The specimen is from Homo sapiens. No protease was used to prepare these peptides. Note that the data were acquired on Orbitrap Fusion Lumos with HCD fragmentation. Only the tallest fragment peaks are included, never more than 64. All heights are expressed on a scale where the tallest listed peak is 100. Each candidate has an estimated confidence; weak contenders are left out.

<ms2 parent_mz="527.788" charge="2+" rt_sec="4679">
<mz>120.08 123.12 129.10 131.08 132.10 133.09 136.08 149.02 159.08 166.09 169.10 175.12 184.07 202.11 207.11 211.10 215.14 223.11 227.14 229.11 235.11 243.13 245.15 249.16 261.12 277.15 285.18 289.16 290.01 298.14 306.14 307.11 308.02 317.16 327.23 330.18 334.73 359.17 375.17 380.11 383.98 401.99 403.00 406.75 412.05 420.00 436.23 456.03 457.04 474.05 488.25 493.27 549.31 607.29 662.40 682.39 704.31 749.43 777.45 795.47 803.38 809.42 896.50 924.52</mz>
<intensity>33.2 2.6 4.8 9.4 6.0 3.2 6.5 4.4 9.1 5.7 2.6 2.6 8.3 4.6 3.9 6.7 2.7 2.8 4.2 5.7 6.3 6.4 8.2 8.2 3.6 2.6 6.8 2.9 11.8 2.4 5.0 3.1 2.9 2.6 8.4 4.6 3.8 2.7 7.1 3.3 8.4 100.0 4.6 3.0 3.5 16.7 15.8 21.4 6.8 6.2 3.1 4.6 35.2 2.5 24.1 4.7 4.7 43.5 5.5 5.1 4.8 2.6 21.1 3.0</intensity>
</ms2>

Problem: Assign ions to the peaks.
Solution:
175.12 y1 +R
289.16 y2 +N
436.23 y3 +F
549.31 y4 +L
662.40 y5 +I
749.43 y6 +S
896.50 y7 +F
159.08 b2 +SA
306.14 b3 +F
375.17 b4-H2O
488.25 b5-H2O
131.08 a2
120.08 immonium F

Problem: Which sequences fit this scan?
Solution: SAFSILFNR (very high, 99%)